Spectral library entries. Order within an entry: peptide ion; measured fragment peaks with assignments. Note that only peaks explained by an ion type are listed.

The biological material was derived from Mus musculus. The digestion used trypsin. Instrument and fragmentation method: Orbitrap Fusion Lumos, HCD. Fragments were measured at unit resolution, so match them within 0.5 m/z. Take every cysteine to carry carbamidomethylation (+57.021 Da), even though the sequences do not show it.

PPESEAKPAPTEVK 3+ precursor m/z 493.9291
742.29 <46>[y7 M+1]  741.32 <100>[y7]  692.19 <78>[y13 2+]  644.35 <41>[y6]  618.21 <51>[b12 2+]  611.29 <55>[b6]
574.35 <21>[y5 M+1]  573.35 <98>[y5]  540.13 <32>[b5]  476.38 <24>[y4]  461.96 <20>[y9-H2O 2+ or y13 3+]  454.30 <19>[b9 2+]
371.47 <71>[y7 2+]  246.29 <54>[y2]  147.20 <53>[y1]
Estimated confidence: secure